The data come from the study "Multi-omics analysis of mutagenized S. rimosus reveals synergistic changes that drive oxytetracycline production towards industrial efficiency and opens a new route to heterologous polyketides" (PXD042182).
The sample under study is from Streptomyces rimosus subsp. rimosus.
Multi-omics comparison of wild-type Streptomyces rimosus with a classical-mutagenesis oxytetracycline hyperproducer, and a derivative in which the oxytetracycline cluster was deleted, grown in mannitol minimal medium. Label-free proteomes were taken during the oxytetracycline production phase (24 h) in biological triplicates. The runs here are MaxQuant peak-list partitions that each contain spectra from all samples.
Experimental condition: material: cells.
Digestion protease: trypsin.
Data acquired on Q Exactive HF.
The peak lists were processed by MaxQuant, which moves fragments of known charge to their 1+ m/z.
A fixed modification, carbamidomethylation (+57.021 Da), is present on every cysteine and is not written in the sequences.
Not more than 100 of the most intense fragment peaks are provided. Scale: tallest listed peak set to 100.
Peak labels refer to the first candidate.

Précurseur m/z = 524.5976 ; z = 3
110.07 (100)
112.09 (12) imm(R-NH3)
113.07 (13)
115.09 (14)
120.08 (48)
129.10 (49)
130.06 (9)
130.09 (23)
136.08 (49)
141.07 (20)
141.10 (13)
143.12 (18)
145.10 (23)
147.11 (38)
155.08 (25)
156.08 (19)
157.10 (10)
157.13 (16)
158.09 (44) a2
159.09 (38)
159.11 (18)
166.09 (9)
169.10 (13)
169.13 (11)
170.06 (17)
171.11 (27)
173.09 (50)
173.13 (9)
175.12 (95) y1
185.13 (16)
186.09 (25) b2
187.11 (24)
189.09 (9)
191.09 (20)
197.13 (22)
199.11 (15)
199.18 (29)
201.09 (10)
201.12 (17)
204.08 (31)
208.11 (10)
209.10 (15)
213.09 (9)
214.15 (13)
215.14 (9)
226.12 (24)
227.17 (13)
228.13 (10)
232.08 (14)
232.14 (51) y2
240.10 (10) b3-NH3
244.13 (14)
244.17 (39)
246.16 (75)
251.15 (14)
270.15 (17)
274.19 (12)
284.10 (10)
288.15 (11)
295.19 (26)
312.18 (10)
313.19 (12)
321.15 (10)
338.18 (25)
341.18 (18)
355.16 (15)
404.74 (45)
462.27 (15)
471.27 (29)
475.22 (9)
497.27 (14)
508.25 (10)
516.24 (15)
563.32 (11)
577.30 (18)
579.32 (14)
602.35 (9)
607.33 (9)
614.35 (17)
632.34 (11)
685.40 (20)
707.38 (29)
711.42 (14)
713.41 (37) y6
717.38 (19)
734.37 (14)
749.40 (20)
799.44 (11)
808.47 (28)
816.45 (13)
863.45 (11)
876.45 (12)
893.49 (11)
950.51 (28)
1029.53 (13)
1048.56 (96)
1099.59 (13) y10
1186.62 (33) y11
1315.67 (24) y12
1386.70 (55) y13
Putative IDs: {"NAAESGITDLRPDGR": "99%"}
Modified residues: none | Elemental formula: C63H106N22O25 | Theoretical neutral mass: 1570.7699 Da | Mass error: +0.7 ppm | Matched intensity: 18% | Backbone bonds with an ion: 7 of 14 | Protein: Bifunctional phosphoglucose/phosphomannose isomerase (SRIMR7_25100, A0ABY3ZAF5) | Residues: 38-52